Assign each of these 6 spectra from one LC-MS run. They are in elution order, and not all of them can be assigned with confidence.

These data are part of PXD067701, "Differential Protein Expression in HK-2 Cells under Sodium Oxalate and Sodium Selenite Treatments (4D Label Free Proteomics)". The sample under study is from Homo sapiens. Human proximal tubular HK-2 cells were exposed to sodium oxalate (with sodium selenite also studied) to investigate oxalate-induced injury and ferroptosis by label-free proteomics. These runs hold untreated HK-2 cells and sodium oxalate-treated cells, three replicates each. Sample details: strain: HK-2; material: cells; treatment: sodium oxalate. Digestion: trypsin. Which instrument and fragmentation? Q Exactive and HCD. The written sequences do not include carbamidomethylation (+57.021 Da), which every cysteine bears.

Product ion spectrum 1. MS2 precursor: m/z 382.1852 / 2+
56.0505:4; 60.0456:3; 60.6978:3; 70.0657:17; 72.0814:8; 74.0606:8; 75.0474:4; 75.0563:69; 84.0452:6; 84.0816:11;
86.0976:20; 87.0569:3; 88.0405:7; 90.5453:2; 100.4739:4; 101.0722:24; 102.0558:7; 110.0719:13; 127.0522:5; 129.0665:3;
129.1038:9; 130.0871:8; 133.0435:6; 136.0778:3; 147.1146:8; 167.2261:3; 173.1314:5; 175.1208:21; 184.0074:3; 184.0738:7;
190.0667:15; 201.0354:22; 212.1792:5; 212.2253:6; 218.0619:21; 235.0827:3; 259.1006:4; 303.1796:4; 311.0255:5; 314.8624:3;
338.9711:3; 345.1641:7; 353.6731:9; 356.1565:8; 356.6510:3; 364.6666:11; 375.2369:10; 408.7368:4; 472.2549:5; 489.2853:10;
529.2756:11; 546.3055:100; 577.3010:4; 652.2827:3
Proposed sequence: GCGNSLR
Posterior probability: 99%
Modified residues: only the fixed ones
Calculated mass: 762.3443 Da
Share of listed intensity explained: 41%
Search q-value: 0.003
Precursor neutral mass: 762.356 Da
Peaks accounted for:
56.0505:4 "?"; 60.0456:3 "S immonium"; 60.6978:3 "?"; 70.0657:17 "?"; 72.0814:8 "?"; 74.0606:8 "?"; 75.0474:4 "?"; 75.0563:69 "?"; 84.0452:6 "?"; 84.0816:11 "?";
86.0976:20 "L/I immonium"; 87.0569:3 "N immonium"; 88.0405:7 "?"; 90.5453:2 "?"; 100.4739:4 "?"; 101.0722:24 "?"; 102.0558:7 "?"; 110.0719:13 "?"; 127.0522:5 "?"; 129.0665:3 "?";
129.1038:9 "?"; 130.0871:8 "?"; 133.0435:6 "C(cam) immonium"; 136.0778:3 "?"; 147.1146:8 "?"; 167.2261:3 "?"; 173.1314:5 "?"; 175.1208:21 "y1+"; 184.0074:3 "?"; 184.0738:7 "?";
190.0667:15 "a2+"; 201.0354:22 "?"; 212.1792:5 "?"; 212.2253:6 "?"; 218.0619:21 "b2+"; 235.0827:3 "?"; 259.1006:4 "?"; 303.1796:4 "?"; 311.0255:5 "?"; 314.8624:3 "?";
338.9711:3 "?"; 345.1641:7 "?"; 353.6731:9 "y6++"; 356.1565:8 "?"; 356.6510:3 "?"; 364.6666:11 "?"; 375.2369:10 "y3+"; 408.7368:4 "?"; 472.2549:5 "y4-NH3+"; 489.2853:10 "y4+";
529.2756:11 "y5-NH3+"; 546.3055:100 "y5+"; 577.3010:4 "?"; 652.2827:3 "?"

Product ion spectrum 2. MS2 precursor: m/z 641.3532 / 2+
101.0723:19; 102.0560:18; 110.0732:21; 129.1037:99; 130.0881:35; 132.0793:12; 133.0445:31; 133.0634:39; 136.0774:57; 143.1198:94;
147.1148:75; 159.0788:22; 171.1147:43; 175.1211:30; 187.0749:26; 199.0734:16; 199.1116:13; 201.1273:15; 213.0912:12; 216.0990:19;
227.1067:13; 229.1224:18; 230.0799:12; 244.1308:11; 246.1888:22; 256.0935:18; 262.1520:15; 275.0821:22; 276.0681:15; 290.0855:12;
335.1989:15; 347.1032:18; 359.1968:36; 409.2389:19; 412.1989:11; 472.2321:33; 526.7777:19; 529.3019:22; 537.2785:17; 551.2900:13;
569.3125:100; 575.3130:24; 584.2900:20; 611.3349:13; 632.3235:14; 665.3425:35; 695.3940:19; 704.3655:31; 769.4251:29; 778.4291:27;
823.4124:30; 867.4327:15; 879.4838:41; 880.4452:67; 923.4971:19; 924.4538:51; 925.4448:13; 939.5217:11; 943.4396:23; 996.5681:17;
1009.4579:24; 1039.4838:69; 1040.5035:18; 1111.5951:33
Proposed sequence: AVDGGLSIPHSTK
Posterior probability: 99%
Modified residues: none
Calculated mass: 1280.6725 Da
Share of listed intensity explained: 34%
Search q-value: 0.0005
Precursor neutral mass: 1280.692 Da
Peaks accounted for:
101.0723:19 "?"; 102.0560:18 "?"; 110.0732:21 "H immonium"; 129.1037:99 "y1-H2O+"; 130.0881:35 "y1-NH3+"; 132.0793:12 "?"; 133.0445:31 "?"; 133.0634:39 "?"; 136.0774:57 "?"; 143.1198:94 "a2+";
147.1148:75 "y1+"; 159.0788:22 "?"; 171.1147:43 "b2+"; 175.1211:30 "?"; 187.0749:26 "?"; 199.0734:16 "?"; 199.1116:13 "?"; 201.1273:15 "?"; 213.0912:12 "?"; 216.0990:19 "?";
227.1067:13 "?"; 229.1224:18 "?"; 230.0799:12 "internal-DGG"; 244.1308:11 "?"; 246.1888:22 "?"; 256.0935:18 "?"; 262.1520:15 "?"; 275.0821:22 "?"; 276.0681:15 "?"; 290.0855:12 "?";
335.1989:15 "y3+"; 347.1032:18 "?"; 359.1968:36 "?"; 409.2389:19 "?"; 412.1989:11 "?"; 472.2321:33 "?"; 526.7777:19 "?"; 529.3019:22 "?"; 537.2785:17 "?"; 551.2900:13 "y5-H2O+";
569.3125:100 "y5+"; 575.3130:24 "?"; 584.2900:20 "?"; 611.3349:13 "?"; 632.3235:14 "?"; 665.3425:35 "?"; 695.3940:19 "b8-H2O+"; 704.3655:31 "?"; 769.4251:29 "y7+"; 778.4291:27 "?";
823.4124:30 "?"; 867.4327:15 "?"; 879.4838:41 "?"; 880.4452:67 "?"; 923.4971:19 "?"; 924.4538:51 "?"; 925.4448:13 "?"; 939.5217:11 "y9+"; 943.4396:23 "?"; 996.5681:17 "y10+";
1009.4579:24 "?"; 1039.4838:69 "?"; 1040.5035:18 "?"; 1111.5951:33 "y11+"

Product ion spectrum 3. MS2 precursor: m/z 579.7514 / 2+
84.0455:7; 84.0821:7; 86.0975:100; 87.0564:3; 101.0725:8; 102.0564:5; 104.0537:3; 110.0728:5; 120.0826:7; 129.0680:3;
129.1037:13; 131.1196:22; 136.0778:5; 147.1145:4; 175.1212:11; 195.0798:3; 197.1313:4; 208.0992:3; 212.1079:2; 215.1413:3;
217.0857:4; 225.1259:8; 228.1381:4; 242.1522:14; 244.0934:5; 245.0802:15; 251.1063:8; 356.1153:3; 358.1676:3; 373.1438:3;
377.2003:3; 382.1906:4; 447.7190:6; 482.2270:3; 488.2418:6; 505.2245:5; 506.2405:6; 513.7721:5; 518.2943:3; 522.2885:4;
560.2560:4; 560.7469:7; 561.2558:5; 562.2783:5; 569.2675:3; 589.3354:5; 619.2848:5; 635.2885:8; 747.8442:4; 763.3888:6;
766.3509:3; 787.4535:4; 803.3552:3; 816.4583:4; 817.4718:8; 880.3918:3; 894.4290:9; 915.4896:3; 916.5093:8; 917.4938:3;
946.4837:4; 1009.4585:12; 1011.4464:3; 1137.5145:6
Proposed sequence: DYNFHCFR
Posterior probability: 80%
Alternatives: something unlisted (confidence 20%)
Precursor neutral mass: 1157.488 Da
Peaks accounted for:
84.0455:7 "?"; 84.0821:7 "?"; 86.0975:100 "?"; 87.0564:3 "N immonium"; 101.0725:8 "?"; 102.0564:5 "?"; 104.0537:3 "?"; 110.0728:5 "H immonium"; 120.0826:7 "F immonium"; 129.0680:3 "?";
129.1037:13 "?"; 131.1196:22 "?"; 136.0778:5 "Y immonium"; 147.1145:4 "?"; 175.1212:11 "y1+"; 195.0798:3 "?"; 197.1313:4 "?"; 208.0992:3 "?"; 212.1079:2 "?"; 215.1413:3 "?";
217.0857:4 "?"; 225.1259:8 "?"; 228.1381:4 "?"; 242.1522:14 "?"; 244.0934:5 "?"; 245.0802:15 "?"; 251.1063:8 "a2+"; 356.1153:3 "?"; 358.1676:3 "?"; 373.1438:3 "?";
377.2003:3 "?"; 382.1906:4 "?"; 447.7190:6 "?"; 482.2270:3 "y3+"; 488.2418:6 "?"; 505.2245:5 "?"; 506.2405:6 "?"; 513.7721:5 "?"; 518.2943:3 "?"; 522.2885:4 "?";
560.2560:4 "?"; 560.7469:7 "?"; 561.2558:5 "?"; 562.2783:5 "?"; 569.2675:3 "?"; 589.3354:5 "?"; 619.2848:5 "y4+"; 635.2885:8 "?"; 747.8442:4 "?"; 763.3888:6 "?";
766.3509:3 "y5+"; 787.4535:4 "?"; 803.3552:3 "?"; 816.4583:4 "?"; 817.4718:8 "?"; 880.3918:3 "y6+"; 894.4290:9 "?"; 915.4896:3 "?"; 916.5093:8 "?"; 917.4938:3 "?";
946.4837:4 "?"; 1009.4585:12 "?"; 1011.4464:3 "?"; 1137.5145:6 "?"

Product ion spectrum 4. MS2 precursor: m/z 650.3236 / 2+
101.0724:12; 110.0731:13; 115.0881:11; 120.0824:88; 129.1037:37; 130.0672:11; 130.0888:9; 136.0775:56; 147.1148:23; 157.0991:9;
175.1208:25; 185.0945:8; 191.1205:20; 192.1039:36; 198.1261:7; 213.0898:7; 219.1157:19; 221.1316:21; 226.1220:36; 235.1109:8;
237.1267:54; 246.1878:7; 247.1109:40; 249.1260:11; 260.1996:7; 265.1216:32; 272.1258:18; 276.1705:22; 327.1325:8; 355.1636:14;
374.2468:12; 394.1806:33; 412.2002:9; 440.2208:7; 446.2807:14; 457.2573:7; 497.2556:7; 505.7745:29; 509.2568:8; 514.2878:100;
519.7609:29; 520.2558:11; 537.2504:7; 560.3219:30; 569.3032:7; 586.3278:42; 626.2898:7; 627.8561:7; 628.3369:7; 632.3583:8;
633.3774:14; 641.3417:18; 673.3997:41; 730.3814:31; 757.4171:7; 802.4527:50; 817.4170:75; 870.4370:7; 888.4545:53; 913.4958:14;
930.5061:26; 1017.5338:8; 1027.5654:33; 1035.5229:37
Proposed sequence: YTFASGSPDNIK
Posterior probability: 99%
Modified residues: none
Calculated mass: 1298.6143 Da
Share of listed intensity explained: 52%
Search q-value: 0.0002
Precursor neutral mass: 1298.633 Da
Peaks accounted for:
101.0724:12 "?"; 110.0731:13 "?"; 115.0881:11 "?"; 120.0824:88 "F immonium"; 129.1037:37 "y1-H2O+"; 130.0672:11 "?"; 130.0888:9 "y1-NH3+"; 136.0775:56 "Y immonium"; 147.1148:23 "y1+"; 157.0991:9 "internal-SP-CO";
175.1208:25 "?"; 185.0945:8 "internal-SP"; 191.1205:20 "internal-FA-CO"; 192.1039:36 "?"; 198.1261:7 "?"; 213.0898:7 "internal-PD"; 219.1157:19 "internal-FA"; 221.1316:21 "internal-TF-CO"; 226.1220:36 "?"; 235.1109:8 "?";
237.1267:54 "a2+"; 246.1878:7 "?"; 247.1109:40 "b2-H2O+"; 249.1260:11 "internal-TF"; 260.1996:7 "y2+"; 265.1216:32 "b2+"; 272.1258:18 "?"; 276.1705:22 "?"; 327.1325:8 "internal-PDN"; 355.1636:14 "?";
374.2468:12 "y3+"; 394.1806:33 "b3-H2O+"; 412.2002:9 "?"; 440.2208:7 "internal-PDNI"; 446.2807:14 "?"; 457.2573:7 "?"; 497.2556:7 "?"; 505.7745:29 "?"; 509.2568:8 "y10-H2O++"; 514.2878:100 "?";
519.7609:29 "?"; 520.2558:11 "?"; 537.2504:7 "?"; 560.3219:30 "?"; 569.3032:7 "y5-NH3+"; 586.3278:42 "y5+"; 626.2898:7 "?"; 627.8561:7 "?"; 628.3369:7 "?"; 632.3583:8 "?";
633.3774:14 "?"; 641.3417:18 "?"; 673.3997:41 "?"; 730.3814:31 "y7+"; 757.4171:7 "?"; 802.4527:50 "?"; 817.4170:75 "y8+"; 870.4370:7 "y9-H2O+"; 888.4545:53 "y9+"; 913.4958:14 "?";
930.5061:26 "?"; 1017.5338:8 "?"; 1027.5654:33 "?"; 1035.5229:37 "y10+"

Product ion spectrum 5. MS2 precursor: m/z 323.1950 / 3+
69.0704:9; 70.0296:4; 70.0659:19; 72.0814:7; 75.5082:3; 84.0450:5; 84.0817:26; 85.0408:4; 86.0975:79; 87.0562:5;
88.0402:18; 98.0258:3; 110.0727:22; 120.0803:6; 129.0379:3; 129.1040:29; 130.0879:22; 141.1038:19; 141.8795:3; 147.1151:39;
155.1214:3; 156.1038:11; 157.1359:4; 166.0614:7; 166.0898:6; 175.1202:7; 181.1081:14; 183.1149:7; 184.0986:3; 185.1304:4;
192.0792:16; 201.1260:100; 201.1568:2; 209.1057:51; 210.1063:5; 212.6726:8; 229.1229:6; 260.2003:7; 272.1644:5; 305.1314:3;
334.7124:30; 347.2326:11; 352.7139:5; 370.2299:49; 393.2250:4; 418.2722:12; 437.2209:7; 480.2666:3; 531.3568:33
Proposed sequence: DIAHLASLK
Posterior probability: 99%
Modified residues: none
Calculated mass: 966.5498 Da
Share of listed intensity explained: 75%
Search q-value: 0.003
Precursor neutral mass: 966.563 Da
Peaks accounted for:
69.0704:9 "?"; 70.0296:4 "?"; 70.0659:19 "?"; 72.0814:7 "?"; 75.5082:3 "?"; 84.0450:5 "?"; 84.0817:26 "K-NH3 immonium"; 85.0408:4 "?"; 86.0975:79 "L/I immonium"; 87.0562:5 "?";
88.0402:18 "a1+"; 98.0258:3 "?"; 110.0727:22 "H immonium"; 120.0803:6 "?"; 129.0379:3 "?"; 129.1040:29 "y1-H2O+"; 130.0879:22 "y1-NH3+"; 141.1038:19 "?"; 141.8795:3 "?"; 147.1151:39 "y1+";
155.1214:3 "?"; 156.1038:11 "?"; 157.1359:4 "internal-IA-CO"; 166.0614:7 "?"; 166.0898:6 "?"; 175.1202:7 "?"; 181.1081:14 "?"; 183.1149:7 "?"; 184.0986:3 "?"; 185.1304:4 "internal-IA";
192.0792:16 "?"; 201.1260:100 "a2+"; 201.1568:2 "?"; 209.1057:51 "internal-AH"; 210.1063:5 "b4-H2O++"; 212.6726:8 "?"; 229.1229:6 "b2+"; 260.2003:7 "y2+"; 272.1644:5 "a3+"; 305.1314:3 "?";
334.7124:30 "y6++"; 347.2326:11 "y3+"; 352.7139:5 "?"; 370.2299:49 "y7++"; 393.2250:4 "?"; 418.2722:12 "y4+"; 437.2209:7 "b4+"; 480.2666:3 "?"; 531.3568:33 "y5+"

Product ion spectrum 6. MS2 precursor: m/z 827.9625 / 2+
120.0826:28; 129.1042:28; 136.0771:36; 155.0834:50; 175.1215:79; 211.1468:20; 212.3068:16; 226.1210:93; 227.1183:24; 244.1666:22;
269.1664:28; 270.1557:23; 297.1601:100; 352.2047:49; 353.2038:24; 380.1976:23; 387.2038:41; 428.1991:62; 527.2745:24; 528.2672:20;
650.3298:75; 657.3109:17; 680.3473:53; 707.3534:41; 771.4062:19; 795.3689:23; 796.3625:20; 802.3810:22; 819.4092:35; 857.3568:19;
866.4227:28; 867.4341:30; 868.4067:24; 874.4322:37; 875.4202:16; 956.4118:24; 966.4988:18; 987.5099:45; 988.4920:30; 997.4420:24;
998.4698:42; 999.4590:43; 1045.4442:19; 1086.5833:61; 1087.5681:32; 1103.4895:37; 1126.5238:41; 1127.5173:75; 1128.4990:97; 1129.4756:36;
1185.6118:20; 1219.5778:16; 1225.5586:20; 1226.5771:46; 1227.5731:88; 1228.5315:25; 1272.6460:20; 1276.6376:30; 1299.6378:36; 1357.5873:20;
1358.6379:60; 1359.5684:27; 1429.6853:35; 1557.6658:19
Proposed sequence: LPATSVVITFHNEAR
Posterior probability: 85%
Alternatives: something unlisted (confidence 15%)
Modified residues: none
Calculated mass: 1653.8839 Da
Share of listed intensity explained: 12%
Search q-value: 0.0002
Precursor neutral mass: 1653.910 Da
Peaks accounted for:
120.0826:28 "F immonium"; 129.1042:28 "?"; 136.0771:36 "?"; 155.0834:50 "?"; 175.1215:79 "y1+"; 211.1468:20 "b2+"; 212.3068:16 "?"; 226.1210:93 "?"; 227.1183:24 "?"; 244.1666:22 "?";
269.1664:28 "?"; 270.1557:23 "?"; 297.1601:100 "?"; 352.2047:49 "?"; 353.2038:24 "?"; 380.1976:23 "?"; 387.2038:41 "?"; 428.1991:62 "?"; 527.2745:24 "?"; 528.2672:20 "?";
650.3298:75 "?"; 657.3109:17 "?"; 680.3473:53 "?"; 707.3534:41 "?"; 771.4062:19 "y14++"; 795.3689:23 "?"; 796.3625:20 "?"; 802.3810:22 "?"; 819.4092:35 "?"; 857.3568:19 "?";
866.4227:28 "?"; 867.4341:30 "?"; 868.4067:24 "?"; 874.4322:37 "y7+"; 875.4202:16 "?"; 956.4118:24 "?"; 966.4988:18 "?"; 987.5099:45 "y8+"; 988.4920:30 "?"; 997.4420:24 "?";
998.4698:42 "?"; 999.4590:43 "?"; 1045.4442:19 "?"; 1086.5833:61 "y9+"; 1087.5681:32 "?"; 1103.4895:37 "?"; 1126.5238:41 "?"; 1127.5173:75 "?"; 1128.4990:97 "?"; 1129.4756:36 "?";
1185.6118:20 "?"; 1219.5778:16 "?"; 1225.5586:20 "?"; 1226.5771:46 "?"; 1227.5731:88 "?"; 1228.5315:25 "?"; 1272.6460:20 "?"; 1276.6376:30 "?"; 1299.6378:36 "?"; 1357.5873:20 "?";
1358.6379:60 "?"; 1359.5684:27 "?"; 1429.6853:35 "?"; 1557.6658:19 "?"